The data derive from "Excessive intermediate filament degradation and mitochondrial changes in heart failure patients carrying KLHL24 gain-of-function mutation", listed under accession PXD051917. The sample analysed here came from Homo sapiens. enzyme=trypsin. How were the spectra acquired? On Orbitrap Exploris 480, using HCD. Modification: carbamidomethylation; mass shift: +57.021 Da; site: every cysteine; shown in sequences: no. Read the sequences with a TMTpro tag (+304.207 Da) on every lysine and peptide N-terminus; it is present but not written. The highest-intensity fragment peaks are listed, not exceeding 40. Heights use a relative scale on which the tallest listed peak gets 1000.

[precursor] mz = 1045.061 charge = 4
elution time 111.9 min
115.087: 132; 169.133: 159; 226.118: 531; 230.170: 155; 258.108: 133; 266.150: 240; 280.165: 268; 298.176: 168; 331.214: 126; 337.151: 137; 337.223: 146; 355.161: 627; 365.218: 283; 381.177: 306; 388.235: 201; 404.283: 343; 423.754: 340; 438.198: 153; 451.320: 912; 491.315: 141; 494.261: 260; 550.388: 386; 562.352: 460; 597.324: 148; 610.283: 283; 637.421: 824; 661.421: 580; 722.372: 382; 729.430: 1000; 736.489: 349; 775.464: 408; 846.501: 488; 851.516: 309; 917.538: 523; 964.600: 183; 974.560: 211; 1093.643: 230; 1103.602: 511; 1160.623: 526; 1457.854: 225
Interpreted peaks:
451.320: y1
550.388: y2
637.421: y3
736.489: y4
851.516: y5
964.600: y6
1093.643: y7
1457.854: y11
729.430: y11^2
404.283: b1
491.315: b2
562.352: b3
661.421: b4
775.464: b5
846.501: b6
917.538: b7
974.560: b8
1103.602: b9
1160.623: b10
226.118: int QP
258.108: int QE
266.150: int PPA
280.165: int PVT-18
298.176: int PVT
337.151: int EPQ-18
355.161: int EPQ
365.218: int PPAV
381.177: int EGPP
494.261: int PPAVE
597.324: int PVTVAE
610.283: int PPGETQ
Match: VSAVNAAGEGPPGETQPVTVAEPQEPPAVELDVSVK
Match confidence: 0.99
Mods: only the fixed ones
Molecular formula: C171[13C]14H300N42[15N]4O62
Explained intensity: 87%
Backbone bonds with an ion: 18 of 35
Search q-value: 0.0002
Protein match: Titin (TTN, Q8WZ42)